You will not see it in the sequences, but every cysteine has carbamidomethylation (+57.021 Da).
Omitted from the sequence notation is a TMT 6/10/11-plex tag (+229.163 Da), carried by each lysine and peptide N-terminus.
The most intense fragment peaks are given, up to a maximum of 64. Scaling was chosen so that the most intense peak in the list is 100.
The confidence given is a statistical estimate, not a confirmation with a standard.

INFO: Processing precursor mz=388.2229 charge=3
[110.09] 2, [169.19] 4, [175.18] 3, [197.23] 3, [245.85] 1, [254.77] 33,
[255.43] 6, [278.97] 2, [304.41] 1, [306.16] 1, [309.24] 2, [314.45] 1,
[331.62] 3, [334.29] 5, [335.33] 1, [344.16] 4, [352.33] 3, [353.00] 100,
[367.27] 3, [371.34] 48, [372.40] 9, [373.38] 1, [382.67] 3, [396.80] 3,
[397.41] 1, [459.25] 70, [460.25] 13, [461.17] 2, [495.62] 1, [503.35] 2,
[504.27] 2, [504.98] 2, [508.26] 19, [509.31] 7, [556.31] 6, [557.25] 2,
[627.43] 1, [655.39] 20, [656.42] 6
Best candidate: NDPVHPVR
Confidence: 99%
Not ruled out: none
Molecular formula: C48[13C]4H84N15[15N]O14
Theoretical neutral mass: 1161.6457 Da
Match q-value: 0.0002
Observed mass: 1161.647 Da
Order not shown by the fragments: P6-V7
Assignments:
- 353.00: y6++
- 459.25: b2
- 371.34: y3
- 254.77: y4++
- 655.39: b4
- 508.26: y4
- 460.25: b2 isotope
- 372.40: y3 isotope
- 509.31: y4 isotope
- 556.31: b3
- 656.42: b4 isotope
- 344.16: b1
- 175.18: y1
- 396.80: b5++
- 557.25: b3 isotope

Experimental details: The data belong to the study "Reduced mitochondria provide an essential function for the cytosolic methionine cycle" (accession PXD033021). This one is from Paratrimastix pyriformis. Sample details: material: cells; tmt channels: differential centrifugation subcellular fractions (LOPIT). The protease here was trypsin. Mass spectrometer Orbitrap Fusion, fragmentation CID. The fragment scans are low resolution (about ±0.5 m/z).